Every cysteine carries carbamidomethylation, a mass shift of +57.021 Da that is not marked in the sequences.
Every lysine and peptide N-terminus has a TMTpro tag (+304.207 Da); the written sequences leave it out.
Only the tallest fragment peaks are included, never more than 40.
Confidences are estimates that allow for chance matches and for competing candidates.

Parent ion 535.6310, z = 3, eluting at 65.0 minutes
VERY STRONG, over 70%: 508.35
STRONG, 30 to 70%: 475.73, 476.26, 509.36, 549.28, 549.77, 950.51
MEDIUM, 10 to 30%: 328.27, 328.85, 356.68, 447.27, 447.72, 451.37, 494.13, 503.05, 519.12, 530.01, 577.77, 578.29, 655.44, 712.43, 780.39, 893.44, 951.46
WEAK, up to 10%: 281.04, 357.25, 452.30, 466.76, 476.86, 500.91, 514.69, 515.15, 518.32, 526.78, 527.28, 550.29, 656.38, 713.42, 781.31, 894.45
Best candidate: GSDTDLGFGK (99%)
Modifications: only the fixed ones
Molecular formula: C58[13C]14H115N13[15N]4O23
Calculated monoisotopic mass: 1603.8703 Da
Mass error: +0.6 ppm
Protein's organism: Streptomyces formicae
Observed mass: 1603.871 Da
Order taken from the database: G1-D5
Ions assigned: [(508.35, "y2"), (475.73, "b7^2"), (509.36, "y2 isotope"), (549.28, "b8^2"), (950.51, "b7"), (451.37, "y1"), (951.46, "b7 isotope"), (328.27, "y3^2"), (577.77, "b9^2"), (530.01, "prec-H2O^3"), (447.72, "b6^2"), (655.44, "y3"), (712.43, "y4"), (356.68, "y4^2"), (780.39, "b5"), (893.44, "b6"), (656.38, "y3 isotope"), (894.45, "b6 isotope"), (781.31, "b5 isotope"), (452.30, "y1 isotope"), (466.76, "b7-H2O^2")]

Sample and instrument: Biological source: Streptomyces formicae. Conditions of this sample: material: whole-cell biomass; medium: SFM agar; time: 5 days growth. The proteins were cleaved with trypsin. Instrument: Orbitrap Eclipse (fragmentation by CID). Low-resolution MS/MS; allow 0.5 m/z on fragment masses.